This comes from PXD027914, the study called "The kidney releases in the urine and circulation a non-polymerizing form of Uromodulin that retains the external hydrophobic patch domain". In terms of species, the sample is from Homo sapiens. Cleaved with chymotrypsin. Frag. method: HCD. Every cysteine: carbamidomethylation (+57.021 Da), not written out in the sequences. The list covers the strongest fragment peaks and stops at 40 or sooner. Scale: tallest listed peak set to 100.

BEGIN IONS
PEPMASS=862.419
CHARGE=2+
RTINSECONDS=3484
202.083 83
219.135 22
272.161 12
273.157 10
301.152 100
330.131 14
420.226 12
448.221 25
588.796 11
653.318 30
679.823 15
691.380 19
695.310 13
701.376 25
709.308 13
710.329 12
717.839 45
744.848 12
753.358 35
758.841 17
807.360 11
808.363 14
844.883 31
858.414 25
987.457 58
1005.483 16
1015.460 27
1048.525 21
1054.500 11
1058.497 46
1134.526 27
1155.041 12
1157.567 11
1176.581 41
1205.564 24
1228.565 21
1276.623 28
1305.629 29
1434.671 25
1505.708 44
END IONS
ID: SNVFPRPSYQEEAVT
Reliability: 0.99
Modifications: none
Bond coverage: 9 of 14
Organism: Homo sapiens
Specificity: one end was not made by the enzyme
Residues the ladder does not order: S1-N2, P5-R6, P7-Y9, V14-T15
Identified fragments: 219.14 y2, 1276.62 y11, 202.08 b2, 301.15 b3, 448.22 b4, 701.38 b6, 1048.53 b9, 1176.58 b10, 588.80 b10++, 1305.63 b11, 653.32 b11++, 1434.67 b12, 717.84 b12++, 1505.71 b13, 753.36 b13++, 272.16 y3-H2O, 744.85 b13-NH3++, 273.16 a3, 420.23 a4, 330.13 int EEA